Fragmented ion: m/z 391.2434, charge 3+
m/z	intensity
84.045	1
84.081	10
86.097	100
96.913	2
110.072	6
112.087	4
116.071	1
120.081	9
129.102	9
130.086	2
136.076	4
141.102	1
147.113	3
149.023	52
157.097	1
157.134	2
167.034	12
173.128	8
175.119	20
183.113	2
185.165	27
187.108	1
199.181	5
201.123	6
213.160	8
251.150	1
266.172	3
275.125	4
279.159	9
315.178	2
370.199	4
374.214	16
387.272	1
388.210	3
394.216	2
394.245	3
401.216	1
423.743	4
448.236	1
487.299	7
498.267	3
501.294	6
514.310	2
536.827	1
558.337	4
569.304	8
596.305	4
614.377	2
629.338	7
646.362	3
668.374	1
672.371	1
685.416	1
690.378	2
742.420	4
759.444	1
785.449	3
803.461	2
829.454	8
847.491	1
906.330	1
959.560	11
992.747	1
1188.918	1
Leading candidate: VLLSLDTVRR [fairly confident, 90%]
Mods: none
Mass error: -0.1 ppm
Intensity explained: 50%
Neutral mass: 1170.708 Da
Order not fixed by the main ion series: T7-R9
Assigned peaks: imm. L/I 86.097; a2+ 185.165; y1+ 175.119; y8+ 959.560; b2+ 213.160; internal LS-CO 173.128; y7-NH3+ 829.454; y5-NH3+ 629.338; internal LS 201.123; y6-NH3+ 742.420; y7++ 423.743; imm. R-NH3 112.087; y5+ 646.362; y4++ 266.172; y4-NH3+ 514.310; internal LS-H2O 183.113; y6+ 759.444; y9++ 536.827
Probably mixed in: HHILLALGAAR (3+), giving b2+ 275.125; y4+ 374.214; b3+ 388.210; y5+ 487.299; b4+ 501.294; y6+ 558.337; b5+ 614.377; b6+ 685.416

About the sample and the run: Organism of origin: Schistosoma mansoni. Sample conditions: material: esophageal fragment; time: adult, 45 days after mouse infection. The digesting enzyme was trypsin.